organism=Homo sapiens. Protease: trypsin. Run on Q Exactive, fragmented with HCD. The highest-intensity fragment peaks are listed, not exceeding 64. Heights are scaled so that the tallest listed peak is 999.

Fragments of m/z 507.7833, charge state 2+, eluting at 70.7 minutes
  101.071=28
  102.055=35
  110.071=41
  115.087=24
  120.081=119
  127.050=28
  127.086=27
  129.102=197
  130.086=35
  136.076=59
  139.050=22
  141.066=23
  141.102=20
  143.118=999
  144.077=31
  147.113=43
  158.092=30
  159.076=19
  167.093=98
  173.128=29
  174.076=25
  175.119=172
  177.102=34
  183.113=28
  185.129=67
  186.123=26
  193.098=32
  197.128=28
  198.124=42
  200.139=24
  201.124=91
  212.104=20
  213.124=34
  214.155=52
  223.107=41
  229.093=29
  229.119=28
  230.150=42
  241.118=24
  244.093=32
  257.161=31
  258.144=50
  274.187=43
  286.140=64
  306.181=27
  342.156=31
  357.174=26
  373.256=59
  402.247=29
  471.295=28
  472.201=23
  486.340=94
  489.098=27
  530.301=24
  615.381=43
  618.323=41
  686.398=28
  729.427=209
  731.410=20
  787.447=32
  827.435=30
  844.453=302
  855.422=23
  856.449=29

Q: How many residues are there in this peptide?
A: Residues: 8.

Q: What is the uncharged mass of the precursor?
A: First m/z − 1.00728, then × 2: 1013.552 Da.

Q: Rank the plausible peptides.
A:
1. [+57.0215]-IDNELVVR, 0.85

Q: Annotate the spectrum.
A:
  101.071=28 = none
  102.055=35 = imm(E)
  110.071=41 = none
  115.087=24 = none
  120.081=119 = none
  127.050=28 = none
  127.086=27 = none
  129.102=197 = none
  130.086=35 = none
  136.076=59 = none
  139.050=22 = none
  141.066=23 = none
  141.102=20 = none
  143.118=999 = a1
  144.077=31 = none
  147.113=43 = none
  158.092=30 = y1-NH3
  159.076=19 = none
  167.093=98 = none
  173.128=29 = none
  174.076=25 = none
  175.119=172 = y1
  177.102=34 = none
  183.113=28 = none
  185.129=67 = none
  186.123=26 = none
  193.098=32 = none
  197.128=28 = none
  198.124=42 = none
  200.139=24 = none
  201.124=91 = none
  212.104=20 = none
  213.124=34 = none
  214.155=52 = none
  223.107=41 = none
  229.093=29 = none
  229.119=28 = none
  230.150=42 = none
  241.118=24 = none
  244.093=32 = NE internal
  257.161=31 = y2-NH3
  258.144=50 = a2
  274.187=43 = y2
  286.140=64 = b2
  306.181=27 = none
  342.156=31 = none
  357.174=26 = NEL internal
  373.256=59 = y3
  402.247=29 = none
  471.295=28 = none
  472.201=23 = DNEL internal
  486.340=94 = y4
  489.098=27 = none
  530.301=24 = none
  615.381=43 = y5
  618.323=41 = none
  686.398=28 = none
  729.427=209 = y6
  731.410=20 = none
  787.447=32 = none
  827.435=30 = none
  844.453=302 = y7
  855.422=23 = none
  856.449=29 = none